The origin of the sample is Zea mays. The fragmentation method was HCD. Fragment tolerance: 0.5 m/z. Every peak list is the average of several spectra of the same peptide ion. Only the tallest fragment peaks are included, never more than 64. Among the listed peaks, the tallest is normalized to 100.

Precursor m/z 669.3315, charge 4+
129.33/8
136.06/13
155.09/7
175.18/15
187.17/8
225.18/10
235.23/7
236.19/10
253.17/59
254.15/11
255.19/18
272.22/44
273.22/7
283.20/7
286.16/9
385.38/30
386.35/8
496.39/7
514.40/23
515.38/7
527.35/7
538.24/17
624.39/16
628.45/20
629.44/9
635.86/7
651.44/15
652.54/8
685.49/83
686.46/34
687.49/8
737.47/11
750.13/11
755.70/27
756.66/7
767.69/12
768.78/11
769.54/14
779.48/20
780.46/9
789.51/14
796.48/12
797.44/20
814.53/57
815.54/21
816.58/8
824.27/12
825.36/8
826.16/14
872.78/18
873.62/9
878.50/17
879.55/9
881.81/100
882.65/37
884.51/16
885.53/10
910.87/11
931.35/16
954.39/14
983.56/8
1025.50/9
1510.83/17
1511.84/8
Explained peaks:
* 175.18 = y1 +R
* 272.22 = y2 +P
* 385.38 = y3 +L
* 514.40 = y4 +E
* 628.45 = y5 +N
* 685.49 = y6 +G
* 814.53 = y7 +E
* 253.17 = b2 +DH
* 538.24 = b5 +PGM
* 651.44 = b6 +I
* 779.48 = b7 +Q
* 878.50 = b8 +V
* 1025.50 = b9 +F
* 767.69 = b15^2
* 824.27 = b16^2 +L
* 881.81 = b17^2 +D
* 931.35 = b18^2 +V
* 255.19 = y2-NH3
* 496.39 = y4-H2O
* 796.48 = y7-H2O
* 797.44 = y7-NH3
* 235.23 = b2-H2O
* 225.18 = a2
* 386.35 = y3 M+1
* 515.38 = y4 M+1
* 629.44 = y5 M+1
* 652.54 = b6 M+1
* 686.46 = y6 M+1
* 780.46 = b7 M+1
* 815.54 = y7 M+1
* 879.55 = b8 M+1
Potential peptides:
- DHPGMIQVFLGHSGGLDVEGNELPR (high, 99%)
PTMs: none
Molecular formula: C116H180N34O37S
Theoretical neutral mass: 2673.2969 Da
Share of listed intensity explained: 65%
Bond coverage: 16 of 24
Stretches of unproven order: D1-H2, P3-M5, L10-G15